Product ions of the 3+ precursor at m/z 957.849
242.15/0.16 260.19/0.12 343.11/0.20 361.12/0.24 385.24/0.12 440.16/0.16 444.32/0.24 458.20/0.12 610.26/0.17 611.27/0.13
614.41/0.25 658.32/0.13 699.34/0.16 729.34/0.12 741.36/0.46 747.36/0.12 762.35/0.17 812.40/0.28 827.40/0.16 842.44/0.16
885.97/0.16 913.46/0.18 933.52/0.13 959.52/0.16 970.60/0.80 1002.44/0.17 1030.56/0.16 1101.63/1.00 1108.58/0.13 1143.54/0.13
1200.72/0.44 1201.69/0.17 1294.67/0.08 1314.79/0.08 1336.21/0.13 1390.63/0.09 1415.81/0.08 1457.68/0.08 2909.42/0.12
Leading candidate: EAC[+57.0215]PLGLAPTSSTTATLVMGDALAVALLK
ID confidence: 0.90
PTMs: carbamidomethylation on C3 | Formula: C125H215N31O41S2 | Intensity explained: 58% | Cleavages seen: 10 of 28 | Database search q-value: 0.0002 | Species: Escherichia coli | Order taken from the database: E1-A2, P4-L7, P9-A15, T16-L17, G20-V25, A26-L27, L28-K29
Explained peaks: 242.15 = internal GLA, 260.19 = y2, 343.11 = b3-H2O, 361.12 = b3, 440.16 = b4-H2O, 444.32 = y4, 610.26 = b6-H2O, 741.36 = b7, 812.40 = b8, 970.60 = y10, 1030.56 = y21++, 1101.63 = y11, 1200.72 = y12, 1336.21 = y27++, 1457.68 = b15

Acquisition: Species sampled: Escherichia coli. Recorded for this sample: extract: phosphopeptide enrichment. The sample was digested using trypsin. Measured on TripleTOF 5600.